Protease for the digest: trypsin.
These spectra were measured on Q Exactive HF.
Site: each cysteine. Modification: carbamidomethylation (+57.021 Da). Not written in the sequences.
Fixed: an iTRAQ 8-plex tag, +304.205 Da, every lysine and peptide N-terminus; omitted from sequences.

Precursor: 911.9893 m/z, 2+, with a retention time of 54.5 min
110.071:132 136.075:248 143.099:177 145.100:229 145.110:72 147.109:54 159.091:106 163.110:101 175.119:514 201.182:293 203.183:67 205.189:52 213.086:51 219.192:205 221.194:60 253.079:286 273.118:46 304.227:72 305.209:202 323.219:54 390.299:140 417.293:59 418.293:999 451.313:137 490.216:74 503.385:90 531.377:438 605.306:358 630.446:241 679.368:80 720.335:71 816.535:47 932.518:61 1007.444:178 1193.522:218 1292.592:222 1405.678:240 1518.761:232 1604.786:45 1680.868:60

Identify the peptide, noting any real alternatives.
1) LIVWGTEDMALDR - 0.99

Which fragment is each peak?
159.091 = Imm-W; 175.119 = y1; 273.118 = y2-17; 390.299 = a1; 418.293 = b1; 503.385 = a2; 531.377 = b2; 605.306 = y5; 630.446 = b3; 720.335 = y6; 816.535 = b4; 1007.444 = y9; 1193.522 = y10; 1292.592 = y11; 1405.678 = y12

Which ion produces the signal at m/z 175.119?
m/z: 175.119 | Ion: y1 | Description: the last residue (R), charge 1+